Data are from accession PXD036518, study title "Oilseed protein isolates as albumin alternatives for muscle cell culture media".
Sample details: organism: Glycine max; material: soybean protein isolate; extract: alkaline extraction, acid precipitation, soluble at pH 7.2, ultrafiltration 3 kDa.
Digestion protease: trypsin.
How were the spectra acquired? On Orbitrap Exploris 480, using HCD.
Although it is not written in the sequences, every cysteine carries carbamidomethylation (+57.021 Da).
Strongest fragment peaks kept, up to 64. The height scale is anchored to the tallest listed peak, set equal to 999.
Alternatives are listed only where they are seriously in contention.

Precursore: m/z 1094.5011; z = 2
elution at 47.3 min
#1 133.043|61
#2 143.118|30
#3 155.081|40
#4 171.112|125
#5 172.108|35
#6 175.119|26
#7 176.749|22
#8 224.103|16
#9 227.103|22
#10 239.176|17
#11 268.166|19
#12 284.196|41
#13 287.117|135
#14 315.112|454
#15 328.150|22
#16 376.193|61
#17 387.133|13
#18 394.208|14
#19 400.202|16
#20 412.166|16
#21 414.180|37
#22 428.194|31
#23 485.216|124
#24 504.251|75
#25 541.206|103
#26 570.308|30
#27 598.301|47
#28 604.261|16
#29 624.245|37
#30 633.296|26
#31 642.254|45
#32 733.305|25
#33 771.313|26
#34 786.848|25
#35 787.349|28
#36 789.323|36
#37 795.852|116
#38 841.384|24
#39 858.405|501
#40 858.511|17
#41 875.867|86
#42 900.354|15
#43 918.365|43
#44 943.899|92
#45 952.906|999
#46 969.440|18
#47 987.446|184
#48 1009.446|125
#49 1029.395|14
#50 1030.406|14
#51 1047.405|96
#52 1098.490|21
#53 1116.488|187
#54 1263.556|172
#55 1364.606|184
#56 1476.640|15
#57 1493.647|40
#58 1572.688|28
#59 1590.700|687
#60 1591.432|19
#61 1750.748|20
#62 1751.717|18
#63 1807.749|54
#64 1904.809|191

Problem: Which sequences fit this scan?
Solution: VAIPGCPETFEEPQEQSNR
Estimated probability: 0.99
Not ruled out: n/a

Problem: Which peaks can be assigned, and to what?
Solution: 133.04 is imm. C(cam), 143.12 is a2, 155.08 is internal PG, 171.11 is b2, 175.12 is y1, 227.10 is internal PE, 268.17 is internal IPG, 284.20 is b3, 315.11 is internal PGC, 328.15 is internal PET, 376.19 is y3, 387.13 is internal CPE, 412.17 is internal PGCP, 428.19 is internal IPGC, 504.25 is y4, 541.21 is internal PGCPE, 570.31 is a6, 598.30 is b6, 604.26 is internal PETFE, 633.30 is y5, 642.25 is internal PGCPET, 733.31 is internal PETFEE, 786.85 is y13-18^2+, 787.35 is y13-18^2+ iso1, 795.85 is y13^2+, 841.38 is y7-17, 858.41 is y7, 875.87 is y14^2+, 943.90 is y16-18^2+, 952.91 is y16^2+, 969.44 is y8-18, 987.45 is y8, 1009.45 is y17^2+, 1116.49 is y9, 1263.56 is y10, 1364.61 is y11, 1493.65 is y12, 1572.69 is y13-18, 1590.70 is y13, 1807.75 is y15, 1904.81 is y16